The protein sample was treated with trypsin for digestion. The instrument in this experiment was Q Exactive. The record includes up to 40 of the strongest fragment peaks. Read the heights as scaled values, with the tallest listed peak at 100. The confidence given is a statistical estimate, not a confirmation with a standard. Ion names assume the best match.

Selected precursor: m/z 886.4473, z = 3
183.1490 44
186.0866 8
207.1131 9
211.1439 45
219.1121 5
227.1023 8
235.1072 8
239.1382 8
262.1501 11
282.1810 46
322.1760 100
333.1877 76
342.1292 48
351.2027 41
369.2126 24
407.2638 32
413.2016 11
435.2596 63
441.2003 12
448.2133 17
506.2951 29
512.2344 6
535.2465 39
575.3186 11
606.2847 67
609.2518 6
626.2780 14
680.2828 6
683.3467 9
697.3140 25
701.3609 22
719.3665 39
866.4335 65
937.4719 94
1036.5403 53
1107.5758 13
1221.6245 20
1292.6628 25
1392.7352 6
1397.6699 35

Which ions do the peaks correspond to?
* 183.1490 = internal-IP-CO
* 186.0866 = internal-GQ
* 207.1131 = b2-H2O
* 211.1439 = internal-IP
* 219.1121 = internal-AF
* 227.1023 = internal-PE
* 235.1072 = internal-SF
* 262.1501 = y2
* 282.1810 = internal-PLA
* 322.1760 = b3
* 333.1877 = y3
* 342.1292 = internal-PED
* 369.2126 = internal-PLAS
* 407.2638 = a4
* 435.2596 = b4
* 441.2003 = internal-PEDV
* 448.2133 = y4
* 506.2951 = b5
* 512.2344 = internal-PEDVA
* 535.2465 = y5
* 575.3186 = b6-H2O
* 606.2847 = y6
* 626.2780 = internal-PEDVAN
* 701.3609 = y7-H2O
* 719.3665 = y7
* 866.4335 = y8
* 937.4719 = y9
* 1036.5403 = y10
* 1107.5758 = y11
* 1221.6245 = y12
* 1292.6628 = y13

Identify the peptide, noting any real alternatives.
[Gln->pyro-Glu]-QIPLASFGQPEDVANAVAFLASDASR
Probability correct: 99%
Alternative assignments: none